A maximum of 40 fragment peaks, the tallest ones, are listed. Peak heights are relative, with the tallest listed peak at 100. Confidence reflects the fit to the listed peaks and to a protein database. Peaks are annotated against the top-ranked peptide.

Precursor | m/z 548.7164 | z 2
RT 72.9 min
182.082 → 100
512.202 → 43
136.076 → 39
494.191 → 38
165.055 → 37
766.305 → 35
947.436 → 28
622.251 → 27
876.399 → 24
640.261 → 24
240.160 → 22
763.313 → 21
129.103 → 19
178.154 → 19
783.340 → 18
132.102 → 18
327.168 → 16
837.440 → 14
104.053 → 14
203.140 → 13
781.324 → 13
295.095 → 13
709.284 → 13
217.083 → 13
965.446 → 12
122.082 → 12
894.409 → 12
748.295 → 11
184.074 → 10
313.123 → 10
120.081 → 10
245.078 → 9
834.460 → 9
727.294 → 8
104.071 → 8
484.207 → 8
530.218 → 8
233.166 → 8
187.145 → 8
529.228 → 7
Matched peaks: y1 (182.082); b5 (512.202); imm. Y (136.076); b5-H2O (494.191); b8-H2O (766.305); b6-H2O (622.251); b6 (640.261); y7 (783.340); int PTQ (327.168); imm. M (104.053); b7-H2O (709.284); y2 (313.123); b7 (727.294); a5 (484.207)
Rank 1: [Gln->pyro-Glu]-QSDPTQSGMY, almost certain
PTMs: cyclisation to pyroglutamate on the N-terminus; Theoretical neutral mass: 1095.4179 Da; Mass error: +0.3 ppm; Bonds covered: 6 of 9; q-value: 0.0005; Organism: Homo sapiens; Observed mass: 1095.418 Da

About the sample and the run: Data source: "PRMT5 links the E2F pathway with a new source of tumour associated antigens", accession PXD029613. The sample originates from Homo sapiens. Sample details: strain: HCT116; material: colon cancer cells. No protease step here; the peptides were measured undigested. Instrument: Orbitrap Fusion Lumos.